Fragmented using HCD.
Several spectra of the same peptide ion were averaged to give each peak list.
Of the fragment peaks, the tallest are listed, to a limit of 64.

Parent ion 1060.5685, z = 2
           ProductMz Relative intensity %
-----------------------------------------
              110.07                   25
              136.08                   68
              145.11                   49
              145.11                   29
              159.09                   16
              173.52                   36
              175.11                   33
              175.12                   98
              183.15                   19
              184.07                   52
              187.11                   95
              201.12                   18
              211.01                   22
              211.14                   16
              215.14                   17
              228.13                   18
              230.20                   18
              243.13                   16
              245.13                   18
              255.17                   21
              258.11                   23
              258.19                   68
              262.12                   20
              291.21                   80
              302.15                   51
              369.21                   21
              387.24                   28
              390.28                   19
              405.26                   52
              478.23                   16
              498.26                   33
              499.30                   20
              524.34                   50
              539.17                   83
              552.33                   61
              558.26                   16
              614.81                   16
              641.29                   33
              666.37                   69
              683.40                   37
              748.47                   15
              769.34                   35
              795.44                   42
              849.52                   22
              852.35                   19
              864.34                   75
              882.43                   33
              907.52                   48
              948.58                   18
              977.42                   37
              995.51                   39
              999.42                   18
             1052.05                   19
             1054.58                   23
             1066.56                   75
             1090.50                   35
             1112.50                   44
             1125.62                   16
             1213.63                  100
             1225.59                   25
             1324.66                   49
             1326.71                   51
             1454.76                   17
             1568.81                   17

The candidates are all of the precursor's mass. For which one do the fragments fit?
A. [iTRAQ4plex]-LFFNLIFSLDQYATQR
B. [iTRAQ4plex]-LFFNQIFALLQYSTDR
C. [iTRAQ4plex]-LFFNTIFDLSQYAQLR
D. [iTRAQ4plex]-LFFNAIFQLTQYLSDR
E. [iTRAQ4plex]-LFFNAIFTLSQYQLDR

Answer: B

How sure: near certain
Assignments: 1213.63 y10, 175.12 y1, 1066.56 y9, 666.37 b4, 136.08 imm. Y, 258.19 b1, 552.33 b3, 405.26 b2, 1326.71 y11, 524.34 a3, 145.11 cleaved tag, 907.52 b6, 995.51 y8, 769.34 y6, 641.29 y5, 882.43 y7, 498.26 y8^2, 1054.58 b7, 262.12 int(FN), 1052.05 p-17^2, 230.20 a1, 1454.76 y12, 1568.81 y13, 478.23 y4, 1125.62 b8